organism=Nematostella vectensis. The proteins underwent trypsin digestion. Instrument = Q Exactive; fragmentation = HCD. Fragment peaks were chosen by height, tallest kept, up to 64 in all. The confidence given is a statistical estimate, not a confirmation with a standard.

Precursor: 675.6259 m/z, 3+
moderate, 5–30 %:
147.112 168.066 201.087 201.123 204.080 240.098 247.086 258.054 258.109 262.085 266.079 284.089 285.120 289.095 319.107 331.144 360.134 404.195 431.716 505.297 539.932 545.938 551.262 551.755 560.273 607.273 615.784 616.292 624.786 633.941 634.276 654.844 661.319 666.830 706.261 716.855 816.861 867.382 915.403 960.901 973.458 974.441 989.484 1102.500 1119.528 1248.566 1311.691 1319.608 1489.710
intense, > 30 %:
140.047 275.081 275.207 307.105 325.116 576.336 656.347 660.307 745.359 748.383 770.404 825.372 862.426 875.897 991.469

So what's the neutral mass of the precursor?
Evaluating 3 × (m/z − 1.00728) gives 2023.856 Da.

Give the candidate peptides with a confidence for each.
#1 NC(+57.02)TC(+57.02)GLAEQENGDATEKK [very high, 99%]

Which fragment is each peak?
[(147.112, "y(1)"), (275.207, "y(2)"), (505.297, "y(4)"), (576.336, "y(5)"), (748.383, "y(7)"), (862.426, "y(8)"), (431.716, "y(8)++"), (991.469, "y(9)"), (1119.528, "y(10)"), (560.273, "y(10)++"), (1248.566, "y(11)"), (624.786, "y(11)++"), (1319.608, "y(12)"), (660.307, "y(12)++"), (716.855, "y(13)++"), (1489.710, "y(14)"), (745.359, "y(14)++"), (825.372, "y(15)++"), (875.897, "y(16)++"), (275.081, "b(2)"), (706.261, "b(6)"), (973.458, "y(9)-H2O"), (974.441, "y(9)-NH3"), (1102.500, "y(10)-NH3"), (551.262, "y(10)-H2O++"), (551.755, "y(10)-NH3++"), (615.784, "y(11)-H2O++"), (816.861, "y(15)-NH3++"), (867.382, "y(16)-NH3++"), (258.054, "b(2)-NH3"), (247.086, "a(2)"), (201.087, "int(AE)"), (240.098, "int(EQ-H2O)"), (258.109, "int(EQ)"), (262.085, "int(C(+57.02)T)"), (319.107, "int(TC(+57.02)G)"), (331.144, "int(C(+57.02)GL)")]

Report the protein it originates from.
Anamorsin homolog (v1g167244, A7S710), residues 220 to 237.

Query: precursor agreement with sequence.
Calc. m/z 675.6264, error -0.8 ppm.

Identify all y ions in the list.
y1, y2, y4, y5, y7, y8, y9, y10, y11, y12, y13, y14, y15 and y16.

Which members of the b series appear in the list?
b2 and b6.